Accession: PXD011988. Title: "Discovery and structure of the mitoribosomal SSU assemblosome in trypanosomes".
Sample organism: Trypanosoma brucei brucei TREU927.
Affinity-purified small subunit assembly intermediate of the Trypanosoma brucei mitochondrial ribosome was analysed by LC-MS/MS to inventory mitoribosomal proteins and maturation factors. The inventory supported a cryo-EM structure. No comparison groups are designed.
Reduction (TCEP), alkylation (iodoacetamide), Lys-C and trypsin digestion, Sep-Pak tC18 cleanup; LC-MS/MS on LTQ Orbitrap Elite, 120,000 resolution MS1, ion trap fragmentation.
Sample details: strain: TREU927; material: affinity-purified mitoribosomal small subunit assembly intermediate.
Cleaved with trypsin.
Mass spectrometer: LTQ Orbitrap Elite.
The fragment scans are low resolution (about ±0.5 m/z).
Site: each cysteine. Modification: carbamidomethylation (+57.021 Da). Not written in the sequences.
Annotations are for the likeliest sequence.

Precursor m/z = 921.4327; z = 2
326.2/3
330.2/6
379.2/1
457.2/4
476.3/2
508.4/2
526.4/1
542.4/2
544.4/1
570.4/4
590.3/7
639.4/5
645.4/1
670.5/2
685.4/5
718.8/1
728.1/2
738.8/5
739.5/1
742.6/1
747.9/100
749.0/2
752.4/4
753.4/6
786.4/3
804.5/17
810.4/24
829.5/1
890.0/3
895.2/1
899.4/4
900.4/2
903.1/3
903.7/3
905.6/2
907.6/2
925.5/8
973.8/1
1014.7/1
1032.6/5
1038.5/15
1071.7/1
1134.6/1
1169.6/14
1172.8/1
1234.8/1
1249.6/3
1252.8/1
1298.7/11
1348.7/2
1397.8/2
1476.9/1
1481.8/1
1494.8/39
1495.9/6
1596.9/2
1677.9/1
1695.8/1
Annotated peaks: 330.2 (b3-18), 526.4 (b5-18), 544.4 (b5), 590.3 (y5), 738.8 (y13-18(2+)), 747.9 (y13(2+)), 753.4 (y6), 786.4 (b7-18), 804.5 (b7), 810.4 (y7), 899.4 (b8-18), 900.4 (b8-18 M+1), 907.6 (y8-18), 925.5 (y8), 1032.6 (b9), 1038.5 (y9), 1169.6 (y10), 1298.7 (y11), 1348.7 (b12-18), 1481.8 (b13), 1494.8 (y13), 1495.9 (y13 M+1), 1596.9 (b14)
Interpretation: FSIPVEMLDGYNDDVK
Estimated probability: 0.99
Not ruled out: none found
Modified residues: none
Chemical formula: C82H124N18O28S
Precursor error: -2.4 ppm
Backbone bonds with an ion: 10 of 15
Protein match: Uncharacterized protein (TB927.1.1200, Q4GZ99)
Location: 171-186
Taxon: Trypanosoma brucei
Measured neutral mass: 1840.851 Da
Order not fixed by the main ion series: F1-I3, P4-V5, N12-D13, V15-K16